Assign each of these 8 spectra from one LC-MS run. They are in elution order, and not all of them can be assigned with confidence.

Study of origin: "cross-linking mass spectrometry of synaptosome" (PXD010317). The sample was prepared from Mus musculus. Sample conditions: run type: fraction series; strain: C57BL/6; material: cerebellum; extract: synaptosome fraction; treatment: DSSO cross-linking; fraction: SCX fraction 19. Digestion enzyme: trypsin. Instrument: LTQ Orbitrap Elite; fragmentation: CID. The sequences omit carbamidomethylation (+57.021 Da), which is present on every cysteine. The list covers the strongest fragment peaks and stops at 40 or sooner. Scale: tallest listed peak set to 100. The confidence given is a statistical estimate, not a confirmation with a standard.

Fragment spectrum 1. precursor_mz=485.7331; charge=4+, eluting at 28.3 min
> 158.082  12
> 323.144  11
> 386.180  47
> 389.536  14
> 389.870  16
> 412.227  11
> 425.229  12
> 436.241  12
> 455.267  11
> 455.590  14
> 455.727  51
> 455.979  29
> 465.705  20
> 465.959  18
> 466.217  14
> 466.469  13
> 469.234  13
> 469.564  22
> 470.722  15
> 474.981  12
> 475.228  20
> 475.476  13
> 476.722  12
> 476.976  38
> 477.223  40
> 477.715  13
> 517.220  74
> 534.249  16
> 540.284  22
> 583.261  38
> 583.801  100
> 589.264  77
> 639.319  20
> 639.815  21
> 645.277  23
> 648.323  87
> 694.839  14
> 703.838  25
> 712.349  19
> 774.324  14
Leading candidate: (carb)-DRAMQESQQGHKGEAPK, 0.25
Matched peaks:
> 158.082  12 "unknown"
> 323.144  11 "b5++"
> 386.180  47 "b3"
> 389.536  14 "y11+++"
> 389.870  16 "y11+++ isotope"
> 412.227  11 "y8++"
> 425.229  12 "unknown"
> 436.241  12 "unknown"
> 455.267  11 "unknown"
> 455.590  14 "unknown"
> 455.727  51 "unknown"
> 455.979  29 "unknown"
> 465.705  20 "unknown"
> 465.959  18 "unknown"
> 466.217  14 "unknown"
> 466.469  13 "unknown"
> 469.234  13 "unknown"
> 469.564  22 "unknown"
> 470.722  15 "unknown"
> 474.981  12 "unknown"
> 475.228  20 "unknown"
> 475.476  13 "unknown"
> 476.722  12 "unknown"
> 476.976  38 "unknown"
> 477.223  40 "unknown"
> 477.715  13 "unknown"
> 517.220  74 "b4"
> 534.249  16 "unknown"
> 540.284  22 "y10++"
> 583.261  38 "unknown"
> 583.801  100 "y11++"
> 589.264  77 "unknown"
> 639.319  20 "y12-H2O++"
> 639.815  21 "y12-NH3++"
> 645.277  23 "b5"
> 648.323  87 "y12++"
> 694.839  14 "unknown"
> 703.838  25 "y13-NH3++"
> 712.349  19 "y13++"
> 774.324  14 "b6"

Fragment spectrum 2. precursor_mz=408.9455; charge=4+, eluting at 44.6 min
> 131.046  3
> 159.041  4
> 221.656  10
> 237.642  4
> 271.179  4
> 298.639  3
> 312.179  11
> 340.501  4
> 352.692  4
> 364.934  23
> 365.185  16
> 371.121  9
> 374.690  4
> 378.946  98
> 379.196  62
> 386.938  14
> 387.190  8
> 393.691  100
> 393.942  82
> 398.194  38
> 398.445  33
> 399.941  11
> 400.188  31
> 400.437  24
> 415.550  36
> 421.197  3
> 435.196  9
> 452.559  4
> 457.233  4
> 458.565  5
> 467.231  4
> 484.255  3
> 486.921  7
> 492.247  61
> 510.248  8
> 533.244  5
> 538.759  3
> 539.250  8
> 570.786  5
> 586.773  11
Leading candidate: unknown

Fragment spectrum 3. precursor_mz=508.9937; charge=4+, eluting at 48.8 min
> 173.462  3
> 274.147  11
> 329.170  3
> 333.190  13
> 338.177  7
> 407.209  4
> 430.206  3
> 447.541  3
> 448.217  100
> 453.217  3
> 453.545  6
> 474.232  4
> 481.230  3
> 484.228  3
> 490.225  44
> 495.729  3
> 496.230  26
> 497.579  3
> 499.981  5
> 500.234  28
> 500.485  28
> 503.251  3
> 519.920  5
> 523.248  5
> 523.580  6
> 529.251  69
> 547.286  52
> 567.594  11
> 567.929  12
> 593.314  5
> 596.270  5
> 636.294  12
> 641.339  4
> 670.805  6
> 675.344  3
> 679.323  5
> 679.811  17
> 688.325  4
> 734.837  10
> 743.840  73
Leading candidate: THLEN(deam)NRFGGSGSQVDSAR, 0.75; else THLENN(deam)RFGGSGSQVDSAR, 0.10
From protein: 26S proteasome non-ATPase regulatory subunit 2 (Psmd2, Q8VDM4)
Matched peaks (first sequence):
> 173.462  3 "unknown"
> 274.147  11 "y5++"
> 329.170  3 "y6-H2O++"
> 333.190  13 "y3"
> 338.177  7 "y6++"
> 407.209  4 "unknown"
> 430.206  3 "y4-H2O"
> 447.541  3 "unknown"
> 448.217  100 "y4"
> 453.217  3 "unknown"
> 453.545  6 "b13+++"
> 474.232  4 "unknown"
> 481.230  3 "unknown"
> 484.228  3 "unknown"
> 490.225  44 "unknown"
> 495.729  3 "unknown"
> 496.230  26 "b14+++"
> 497.579  3 "unknown"
> 499.981  5 "unknown"
> 500.234  28 "unknown"
> 500.485  28 "unknown"
> 503.251  3 "unknown"
> 519.920  5 "unknown"
> 523.248  5 "unknown"
> 523.580  6 "unknown"
> 529.251  69 "b15+++"
> 547.286  52 "y5"
> 567.594  11 "b16+++"
> 567.929  12 "b16+++ isotope"
> 593.314  5 "unknown"
> 596.270  5 "b5"
> 636.294  12 "b12++"
> 641.339  4 "unknown"
> 670.805  6 "b13-H2O++"
> 675.344  3 "y6"
> 679.323  5 "unknown"
> 679.811  17 "b13++"
> 688.325  4 "unknown"
> 734.837  10 "b14-H2O++"
> 743.840  73 "b14++"

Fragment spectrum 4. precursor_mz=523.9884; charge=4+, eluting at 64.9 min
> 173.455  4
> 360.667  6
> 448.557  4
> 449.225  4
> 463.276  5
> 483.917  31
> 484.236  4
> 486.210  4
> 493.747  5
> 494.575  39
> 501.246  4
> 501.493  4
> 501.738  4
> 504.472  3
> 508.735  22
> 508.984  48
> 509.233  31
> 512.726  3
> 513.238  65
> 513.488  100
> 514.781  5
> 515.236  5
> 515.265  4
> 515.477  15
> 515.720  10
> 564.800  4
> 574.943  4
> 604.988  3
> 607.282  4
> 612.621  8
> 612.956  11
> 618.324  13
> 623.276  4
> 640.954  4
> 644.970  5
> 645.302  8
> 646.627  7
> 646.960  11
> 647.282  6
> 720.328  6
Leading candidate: (carb)-CPNCGTHYKLVPHQMAH, 0.20; else CPNCGTHYK(carb)LVPHQMAH, 0.15
Matched peaks (first sequence):
> 173.455  4 "unknown"
> 360.667  6 "y6++"
> 448.557  4 "unknown"
> 449.225  4 "unknown"
> 463.276  5 "unknown"
> 483.917  31 "unknown"
> 484.236  4 "unknown"
> 486.210  4 "y4"
> 493.747  5 "unknown"
> 494.575  39 "unknown"
> 501.246  4 "unknown"
> 501.493  4 "unknown"
> 501.738  4 "unknown"
> 504.472  3 "unknown"
> 508.735  22 "unknown"
> 508.984  48 "unknown"
> 509.233  31 "unknown"
> 512.726  3 "unknown"
> 513.238  65 "unknown"
> 513.488  100 "unknown"
> 514.781  5 "unknown"
> 515.236  5 "unknown"
> 515.265  4 "unknown"
> 515.477  15 "unknown"
> 515.720  10 "unknown"
> 564.800  4 "unknown"
> 574.943  4 "unknown"
> 604.988  3 "unknown"
> 607.282  4 "unknown"
> 612.621  8 "unknown"
> 612.956  11 "unknown"
> 618.324  13 "unknown"
> 623.276  4 "y5"
> 640.954  4 "unknown"
> 644.970  5 "unknown"
> 645.302  8 "unknown"
> 646.627  7 "b16+++"
> 646.960  11 "b16+++ isotope"
> 647.282  6 "unknown"
> 720.328  6 "y6"

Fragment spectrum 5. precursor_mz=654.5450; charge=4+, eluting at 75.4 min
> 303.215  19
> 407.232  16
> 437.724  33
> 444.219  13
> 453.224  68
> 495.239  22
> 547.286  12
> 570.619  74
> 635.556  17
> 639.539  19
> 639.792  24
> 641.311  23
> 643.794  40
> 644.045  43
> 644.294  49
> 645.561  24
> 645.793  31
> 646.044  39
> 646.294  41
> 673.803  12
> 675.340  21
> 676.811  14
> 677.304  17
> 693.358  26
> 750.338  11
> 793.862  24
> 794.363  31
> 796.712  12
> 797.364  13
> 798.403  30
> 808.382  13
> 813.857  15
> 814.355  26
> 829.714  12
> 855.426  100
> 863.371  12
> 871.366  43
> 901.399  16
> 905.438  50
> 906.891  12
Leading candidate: (carb)-SFNREHSQSFTFDDAQQEDRK, 0.85
Molecular formula: C109H159N35O41
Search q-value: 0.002
From protein: Chaperone Ric-8A (Ric8a, Q3TIR3)
Matched peaks:
> 303.215  19 "y2"
> 407.232  16 "unknown"
> 437.724  33 "y7++"
> 444.219  13 "unknown"
> 453.224  68 "unknown"
> 495.239  22 "y8++"
> 547.286  12 "y4"
> 570.619  74 "unknown"
> 635.556  17 "unknown"
> 639.539  19 "unknown"
> 639.792  24 "unknown"
> 641.311  23 "unknown"
> 643.794  40 "unknown"
> 644.045  43 "unknown"
> 644.294  49 "unknown"
> 645.561  24 "unknown"
> 645.793  31 "unknown"
> 646.044  39 "unknown"
> 646.294  41 "unknown"
> 673.803  12 "b11-H2O++"
> 675.340  21 "y5"
> 676.811  14 "y11++"
> 677.304  17 "b5"
> 693.358  26 "unknown"
> 750.338  11 "y12++"
> 793.862  24 "y13++"
> 794.363  31 "y13++ isotope"
> 796.712  12 "unknown"
> 797.364  13 "unknown"
> 798.403  30 "unknown"
> 808.382  13 "unknown"
> 813.857  15 "b13++"
> 814.355  26 "b6"
> 829.714  12 "unknown"
> 855.426  100 "unknown"
> 863.371  12 "unknown"
> 871.366  43 "b14++"
> 901.399  16 "b7"
> 905.438  50 "unknown"
> 906.891  12 "b15++"

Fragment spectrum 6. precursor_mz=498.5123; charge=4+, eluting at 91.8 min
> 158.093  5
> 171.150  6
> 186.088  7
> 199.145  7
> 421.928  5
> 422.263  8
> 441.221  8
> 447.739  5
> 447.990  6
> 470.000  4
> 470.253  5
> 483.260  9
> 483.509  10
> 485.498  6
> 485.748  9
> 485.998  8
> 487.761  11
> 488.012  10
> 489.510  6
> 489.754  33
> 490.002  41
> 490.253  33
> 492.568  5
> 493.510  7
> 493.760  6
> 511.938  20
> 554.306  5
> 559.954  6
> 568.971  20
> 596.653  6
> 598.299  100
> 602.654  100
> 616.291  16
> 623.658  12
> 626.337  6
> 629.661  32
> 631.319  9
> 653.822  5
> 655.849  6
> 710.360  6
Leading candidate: unknown

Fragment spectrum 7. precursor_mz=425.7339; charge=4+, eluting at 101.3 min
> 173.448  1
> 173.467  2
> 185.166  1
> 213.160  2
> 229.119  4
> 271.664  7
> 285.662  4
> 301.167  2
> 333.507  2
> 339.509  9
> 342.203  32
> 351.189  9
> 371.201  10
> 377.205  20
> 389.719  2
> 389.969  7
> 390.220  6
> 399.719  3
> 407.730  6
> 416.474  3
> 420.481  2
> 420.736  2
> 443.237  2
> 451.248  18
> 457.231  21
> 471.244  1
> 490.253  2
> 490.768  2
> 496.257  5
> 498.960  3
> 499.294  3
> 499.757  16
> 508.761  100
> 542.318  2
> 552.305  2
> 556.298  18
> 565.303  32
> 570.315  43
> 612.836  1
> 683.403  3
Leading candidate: IVDEILDSLSSSHRK picked at isotope +1, 0.99
Molecular formula: C72H123N21O26
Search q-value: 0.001
From protein: F-actin-uncapping protein LRRC16A (Carmil1, Q6EDY6)
Matched peaks:
> 173.448  1 "unknown"
> 173.467  2 "unknown"
> 185.166  1 "a2"
> 213.160  2 "b2"
> 229.119  4 "int LD"
> 271.664  7 "unknown"
> 285.662  4 "unknown"
> 301.167  2 "y8+++"
> 333.507  2 "unknown"
> 339.509  9 "y9+++"
> 342.203  32 "int ILD"
> 351.189  9 "y6++"
> 371.201  10 "unknown"
> 377.205  20 "y10+++"
> 389.719  2 "unknown"
> 389.969  7 "unknown"
> 390.220  6 "unknown"
> 399.719  3 "unknown"
> 407.730  6 "y7++"
> 416.474  3 "unknown"
> 420.481  2 "unknown"
> 420.736  2 "unknown"
> 443.237  2 "unknown"
> 451.248  18 "y8++"
> 457.231  21 "b4"
> 471.244  1 "int DEIL"
> 490.253  2 "unknown"
> 490.768  2 "unknown"
> 496.257  5 "y13+++"
> 498.960  3 "unknown"
> 499.294  3 "unknown"
> 499.757  16 "y9-H2O++"
> 508.761  100 "y9++"
> 542.318  2 "a5"
> 552.305  2 "b5-H2O"
> 556.298  18 "y10-H2O++"
> 565.303  32 "y10++"
> 570.315  43 "b5"
> 612.836  1 "y11-H2O++"
> 683.403  3 "b6"

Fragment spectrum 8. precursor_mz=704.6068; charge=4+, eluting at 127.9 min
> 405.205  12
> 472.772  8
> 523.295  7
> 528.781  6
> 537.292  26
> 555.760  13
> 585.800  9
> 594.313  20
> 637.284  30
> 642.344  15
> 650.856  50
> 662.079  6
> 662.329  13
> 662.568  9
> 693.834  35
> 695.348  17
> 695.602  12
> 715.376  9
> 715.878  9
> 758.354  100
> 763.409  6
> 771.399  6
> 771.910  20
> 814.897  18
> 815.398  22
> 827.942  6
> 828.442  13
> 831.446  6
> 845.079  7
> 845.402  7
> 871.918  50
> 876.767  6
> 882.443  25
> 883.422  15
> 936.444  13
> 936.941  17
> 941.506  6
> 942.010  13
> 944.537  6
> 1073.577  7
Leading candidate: GIIQHAPNLENIELYWN(deam)SYNNRR, 0.70; else GIIQHAPNLENIELYWNSYNN(deam)RR, 0.10; else GIIQHAPNLENIELYWNSYN(deam)NRR, 0.05
From protein: Protein NDRG2 (Ndrg2, Q9QYG0)
Matched peaks (first sequence):
> 405.205  12 "y6++"
> 472.772  8 "b9++"
> 523.295  7 "unknown"
> 528.781  6 "b10-NH3++"
> 537.292  26 "b10++"
> 555.760  13 "y8++"
> 585.800  9 "b11-NH3++"
> 594.313  20 "b11++"
> 637.284  30 "unknown"
> 642.344  15 "b12-NH3++"
> 650.856  50 "b12++"
> 662.079  6 "y21++++"
> 662.329  13 "y15+++"
> 662.568  9 "unknown"
> 693.834  35 "y10++"
> 695.348  17 "unknown"
> 695.602  12 "unknown"
> 715.376  9 "b13++"
> 715.878  9 "b13++ isotope"
> 758.354  100 "y11++"
> 763.409  6 "b14-NH3++"
> 771.399  6 "unknown"
> 771.910  20 "unknown"
> 814.897  18 "y12++"
> 815.398  22 "y12++ isotope"
> 827.942  6 "unknown"
> 828.442  13 "unknown"
> 831.446  6 "b8"
> 845.079  7 "unknown"
> 845.402  7 "unknown"
> 871.918  50 "y13++"
> 876.767  6 "unknown"
> 882.443  25 "y21+++"
> 883.422  15 "unknown"
> 936.444  13 "y14++"
> 936.941  17 "y14++ isotope"
> 941.506  6 "unknown"
> 942.010  13 "unknown"
> 944.537  6 "b9"
> 1073.577  7 "b10"